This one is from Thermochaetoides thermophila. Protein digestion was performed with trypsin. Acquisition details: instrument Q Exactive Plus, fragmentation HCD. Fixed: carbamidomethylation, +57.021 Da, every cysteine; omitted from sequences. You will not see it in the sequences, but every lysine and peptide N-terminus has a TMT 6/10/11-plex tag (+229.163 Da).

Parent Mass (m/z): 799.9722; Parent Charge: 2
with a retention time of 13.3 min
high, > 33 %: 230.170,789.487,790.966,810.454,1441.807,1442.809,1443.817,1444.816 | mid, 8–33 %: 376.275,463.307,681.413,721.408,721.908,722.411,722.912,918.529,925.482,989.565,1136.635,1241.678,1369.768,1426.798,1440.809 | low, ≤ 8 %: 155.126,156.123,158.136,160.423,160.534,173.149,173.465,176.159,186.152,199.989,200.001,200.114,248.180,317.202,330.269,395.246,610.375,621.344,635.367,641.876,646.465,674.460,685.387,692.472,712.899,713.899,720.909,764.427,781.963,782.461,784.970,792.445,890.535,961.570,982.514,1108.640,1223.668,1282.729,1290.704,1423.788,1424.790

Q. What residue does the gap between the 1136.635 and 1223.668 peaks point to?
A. The match is serine (S): gap 87.033, residue mass 87.032.

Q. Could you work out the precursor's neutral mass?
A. 1597.930 Da, from (m/z − 1.00728) × 2.

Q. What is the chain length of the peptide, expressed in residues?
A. Residues: 8.

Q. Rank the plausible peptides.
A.
1. SKDEAFSK, probability 0.99

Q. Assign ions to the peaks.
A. y1 at 376.28, y2 at 463.31, y3 at 610.38, y4 at 681.41, y5 at 810.45, y6 at 925.48, y7 at 1282.73, y7^2 at 641.88, b1 at 317.20, b2 at 674.46, b3 at 789.49, b4 at 918.53, b5 at 989.57, b6 at 1136.64, b7 at 1223.67, y5-H2O at 792.45, a2 at 646.47, a4 at 890.54, a5 at 961.57, a6 at 1108.64, precursor-H2O^2 at 790.97, cleaved tag at 230.17